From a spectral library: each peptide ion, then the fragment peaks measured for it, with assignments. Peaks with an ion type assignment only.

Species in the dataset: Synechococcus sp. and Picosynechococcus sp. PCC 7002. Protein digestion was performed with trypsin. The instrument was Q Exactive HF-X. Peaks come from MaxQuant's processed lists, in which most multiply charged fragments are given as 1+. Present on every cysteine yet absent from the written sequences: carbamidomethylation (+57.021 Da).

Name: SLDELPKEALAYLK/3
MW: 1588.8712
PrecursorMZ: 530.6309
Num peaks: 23
201.123 38 b2
217.081 34 internal DE-CO
226.154 35 internal PK
229.118 10 internal LD
235.106 7 internal AY
242.187 7 y2-H2O
245.076 100 internal DE
260.196 30 y2
355.197 10 internal PKE
358.160 13 internal LDE
423.261 14 y3
426.233 8 internal PKEA
468.284 11 y8²⁺
494.295 14 y4
516.806 24 y9²⁺
539.318 18 internal PKEAL
607.386 7 y5
610.353 32 internal PKEALA
678.415 12 y6
695.384 12 y12²⁺
807.458 36 y7
935.551 10 y8
1032.606 76 y9
Confidence: 99%

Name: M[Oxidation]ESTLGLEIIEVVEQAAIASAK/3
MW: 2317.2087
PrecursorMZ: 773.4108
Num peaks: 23
218.151 16 y2
277.085 20 b2
305.181 33 y3
356.217 12 internal LEI
371.215 68 y8-H2O²⁺
376.219 36 y4
400.185 15 internal EQAA
489.303 26 y5
560.339 27 y6
578.246 16 b5
631.381 48 y7
742.414 13 y8-NH3
748.347 13 b7
759.435 32 y8
859.384 17 b8-H2O
877.397 96 b8
888.475 100 y9
972.470 17 b9-H2O
987.545 100 y10
990.477 66 b9
1086.612 23 y11
1215.655 30 y12
1232.605 22 b11
Confidence: 99%

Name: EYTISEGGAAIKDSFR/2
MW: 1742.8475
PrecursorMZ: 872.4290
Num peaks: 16
217.082 11 internal SE
265.118 34 a2
293.114 24 b2
376.149 58 b3-H2O
394.164 28 b3
409.219 33 y3
524.249 12 y4
652.338 25 y5
765.423 15 y6
836.458 25 y7
907.504 16 y8
1021.535 66 y10
1150.571 44 y11
1237.613 100 y12
1350.696 18 y13
1451.747 11 y14
Confidence: 99%